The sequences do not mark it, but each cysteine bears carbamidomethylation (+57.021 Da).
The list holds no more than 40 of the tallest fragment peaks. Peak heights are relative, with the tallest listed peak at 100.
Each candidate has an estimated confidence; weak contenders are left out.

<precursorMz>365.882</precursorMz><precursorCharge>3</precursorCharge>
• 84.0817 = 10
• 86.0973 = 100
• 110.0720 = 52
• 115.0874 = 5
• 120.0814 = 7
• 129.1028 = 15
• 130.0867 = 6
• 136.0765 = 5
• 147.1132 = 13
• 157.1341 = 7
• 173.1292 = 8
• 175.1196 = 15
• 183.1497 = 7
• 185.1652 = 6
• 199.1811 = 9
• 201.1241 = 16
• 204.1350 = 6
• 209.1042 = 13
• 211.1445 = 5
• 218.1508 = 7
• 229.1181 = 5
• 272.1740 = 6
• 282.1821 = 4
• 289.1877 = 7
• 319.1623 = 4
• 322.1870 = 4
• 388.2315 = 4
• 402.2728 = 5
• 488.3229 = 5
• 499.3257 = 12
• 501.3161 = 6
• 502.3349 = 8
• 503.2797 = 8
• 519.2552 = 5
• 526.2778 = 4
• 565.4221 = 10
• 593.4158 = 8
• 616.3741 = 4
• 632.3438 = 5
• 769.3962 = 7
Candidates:
1) AHIFGAPLAAK (confidence 0.99)
Modifications: none
Elemental formula: C52H82N14O12
Monoisotopic mass: 1094.6237 Da
Share of listed intensity explained: 67%
Bonds covered: 8 of 10
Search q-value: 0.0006
Organism: Streptomyces rimosus
Fragment matches:
• 84.0817 = 10 <immonium K-NH3>
• 86.0973 = 100 <immonium L/I>
• 110.0720 = 52 <immonium H>
• 115.0874 = 5 <unknown>
• 120.0814 = 7 <immonium F>
• 129.1028 = 15 <y(1)-H2O>
• 130.0867 = 6 <y(1)-NH3>
• 136.0765 = 5 <unknown>
• 147.1132 = 13 <y(1)>
• 157.1341 = 7 <unknown>
• 173.1292 = 8 <unknown>
• 175.1196 = 15 <unknown>
• 183.1497 = 7 <int. PL-CO>
• 185.1652 = 6 <unknown>
• 199.1811 = 9 <unknown>
• 201.1241 = 16 <y(2)-NH3>
• 204.1350 = 6 <unknown>
• 209.1042 = 13 <b(2)>
• 211.1445 = 5 <int. PL>
• 218.1508 = 7 <y(2)>
• 229.1181 = 5 <unknown>
• 272.1740 = 6 <unknown>
• 282.1821 = 4 <int. APL>
• 289.1877 = 7 <y(3)>
• 319.1623 = 4 <unknown>
• 322.1870 = 4 <b(3)>
• 388.2315 = 4 <unknown>
• 402.2728 = 5 <y(4)>
• 488.3229 = 5 <unknown>
• 499.3257 = 12 <y(5)>
• 501.3161 = 6 <unknown>
• 502.3349 = 8 <unknown>
• 503.2797 = 8 <unknown>
• 519.2552 = 5 <unknown>
• 526.2778 = 4 <b(5)>
• 565.4221 = 10 <unknown>
• 593.4158 = 8 <unknown>
• 616.3741 = 4 <unknown>
• 632.3438 = 5 <unknown>
• 769.3962 = 7 <unknown>

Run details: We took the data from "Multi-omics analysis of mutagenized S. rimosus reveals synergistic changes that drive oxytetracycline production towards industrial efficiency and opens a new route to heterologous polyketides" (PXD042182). The material is from Streptomyces rimosus subsp. rimosus. Proteins were proteolysed with trypsin. Spectra from Q Exactive HF. These are deconvoluted peaks, so an ion of higher charge, the precursor included, can appear at its 1+ m/z.